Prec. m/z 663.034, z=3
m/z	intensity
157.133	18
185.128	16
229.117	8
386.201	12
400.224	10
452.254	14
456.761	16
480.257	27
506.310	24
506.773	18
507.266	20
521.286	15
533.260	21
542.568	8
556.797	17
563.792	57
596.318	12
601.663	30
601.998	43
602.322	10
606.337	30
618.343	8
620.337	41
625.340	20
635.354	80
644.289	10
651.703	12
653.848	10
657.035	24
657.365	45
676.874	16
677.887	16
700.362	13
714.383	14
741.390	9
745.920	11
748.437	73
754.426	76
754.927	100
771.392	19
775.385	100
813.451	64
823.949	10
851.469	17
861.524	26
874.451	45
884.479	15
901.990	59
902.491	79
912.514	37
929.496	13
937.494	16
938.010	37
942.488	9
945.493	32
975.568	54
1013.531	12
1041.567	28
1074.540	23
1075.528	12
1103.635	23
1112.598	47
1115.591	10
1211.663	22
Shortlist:
1. LATGHPGHLQNLIEFALR: 0.99
PTMs: none
Elemental formula: C90H143N27O24
Monoisotopic mass: 1986.0799 Da
Intensity explained: 57%
Backbone bonds with an ion: 11 of 17
Organism: Ferrimicrobium acidiphilum
Order not shown by the fragments: G4-H5, P6-H8, F15-R18
Annotated peaks: [(157.133, "a2"), (185.128, "b2"), (386.201, "b8++"), (480.257, "b5"), (506.310, "y4"), (506.773, "b10++"), (563.792, "b11++"), (601.663, "y16+++"), (601.998, "y16+++ M+1"), (620.337, "b12++"), (625.340, "y17+++"), (635.354, "y5"), (657.035, "parent-H2O+++"), (657.365, "parent-NH3+++"), (676.874, "b13++"), (741.390, "b14++"), (745.920, "y13-NH3++"), (748.437, "y6"), (754.426, "y13++"), (754.927, "y13++ M+1"), (771.392, "b8"), (851.469, "y15++"), (861.524, "y7"), (884.479, "b9"), (901.990, "y16++"), (902.491, "y16++ M+1"), (975.568, "y8"), (1103.635, "y9")]
Further peaks fit a co-eluting peptide: LSDRELVVEAVIEDEAAK [z=3] - y5 533.260, b6 714.383, y7 775.385, b7 813.451, y8 874.451, b8 912.514, y9 945.493, b9 1041.567, y10 1074.540, b10 1112.598, b11 1211.663

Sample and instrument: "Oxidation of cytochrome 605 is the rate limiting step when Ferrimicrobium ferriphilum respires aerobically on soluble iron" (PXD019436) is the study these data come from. Sample source (organism): Ferrimicrobium acidiphilum DSM 19497. Conditions of this sample: strain: DSM 19497; material: cells. Protein digestion was performed with trypsin. Acquisition: HCD on Orbitrap Fusion.